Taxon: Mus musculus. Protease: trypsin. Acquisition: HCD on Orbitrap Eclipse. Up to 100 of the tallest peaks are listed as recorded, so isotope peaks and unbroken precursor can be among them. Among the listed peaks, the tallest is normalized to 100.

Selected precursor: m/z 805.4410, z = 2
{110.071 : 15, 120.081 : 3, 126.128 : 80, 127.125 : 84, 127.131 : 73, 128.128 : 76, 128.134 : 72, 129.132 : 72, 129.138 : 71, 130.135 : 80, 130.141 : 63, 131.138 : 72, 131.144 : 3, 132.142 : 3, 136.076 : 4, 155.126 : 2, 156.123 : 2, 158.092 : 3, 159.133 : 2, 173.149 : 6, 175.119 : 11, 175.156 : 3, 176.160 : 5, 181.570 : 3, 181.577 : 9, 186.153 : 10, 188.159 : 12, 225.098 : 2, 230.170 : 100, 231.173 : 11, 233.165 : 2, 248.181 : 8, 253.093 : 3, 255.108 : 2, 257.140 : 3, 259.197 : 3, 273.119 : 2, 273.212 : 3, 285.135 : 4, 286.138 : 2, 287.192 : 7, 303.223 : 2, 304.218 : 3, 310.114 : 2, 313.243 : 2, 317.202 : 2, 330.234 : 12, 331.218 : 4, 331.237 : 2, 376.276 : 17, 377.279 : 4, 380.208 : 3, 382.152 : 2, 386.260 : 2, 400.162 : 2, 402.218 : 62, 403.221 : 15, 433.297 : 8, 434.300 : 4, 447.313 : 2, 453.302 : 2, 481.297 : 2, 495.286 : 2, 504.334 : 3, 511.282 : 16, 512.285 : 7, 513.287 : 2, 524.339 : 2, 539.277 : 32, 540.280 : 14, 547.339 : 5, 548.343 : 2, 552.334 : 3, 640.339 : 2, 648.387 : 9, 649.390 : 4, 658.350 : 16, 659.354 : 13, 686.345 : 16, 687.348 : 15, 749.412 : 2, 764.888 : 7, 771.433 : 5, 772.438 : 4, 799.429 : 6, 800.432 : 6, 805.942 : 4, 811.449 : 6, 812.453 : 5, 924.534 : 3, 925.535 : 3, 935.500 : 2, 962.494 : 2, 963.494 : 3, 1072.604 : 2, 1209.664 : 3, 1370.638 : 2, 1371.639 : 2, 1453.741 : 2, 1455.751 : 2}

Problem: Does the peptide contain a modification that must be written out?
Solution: Yes, it has a TMT 6/10/11-plex tag on the N-terminus and a TMT 6/10/11-plex tag on K10.

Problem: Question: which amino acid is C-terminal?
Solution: Lysine, written K.

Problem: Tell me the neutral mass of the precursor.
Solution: By the relation M = (m/z − 1.00728) × 2, M is 1608.867 Da.

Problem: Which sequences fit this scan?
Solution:
1) (tmt)-GDHFLYTNGK(tmt), probability 0.99

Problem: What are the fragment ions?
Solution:
376.276 y1+
433.297 y2+
547.339 y3+
648.387 y4+
811.449 y5+
924.534 y6+
287.192 b1+
402.218 b2+
539.277 b3+
686.345 b4+
799.429 b5+
962.494 b6+
259.197 a1+
511.282 a3+
658.350 a4+
771.433 a5+
255.108 TNG-H2O internal
273.119 TNG internal
400.162 DHF internal
110.071 Imm-H
120.081 Imm-F
136.076 Imm-Y
230.170 intact tag
126.128 reporter
127.125 reporter
127.131 reporter
128.128 reporter
128.134 reporter
129.132 reporter
129.138 reporter
130.135 reporter
130.141 reporter
131.138 reporter
131.144 reporter
132.142 reporter 13C
231.173 intact tag 13C
377.279 y1+ 13C
403.221 b2+ 13C
434.300 y2+ 13C
512.285 a3+ 13C
513.287 a3+ 13C2
540.280 b3+ 13C
548.343 y3+ 13C
649.390 y4+ 13C
659.354 a4+ 13C
772.438 a5+ 13C
800.432 b5+ 13C
812.453 y5+ 13C
963.494 b6+ 13C

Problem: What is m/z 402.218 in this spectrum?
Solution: Assignment for m/z 402.218: b2+, i.e. the first 2 residues (GD), charge 1+.

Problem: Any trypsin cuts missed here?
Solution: None present.

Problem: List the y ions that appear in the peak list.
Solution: y1, y2, y3, y4, y5 and y6.

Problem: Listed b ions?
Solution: b1, b2, b3, b4, b5 and b6.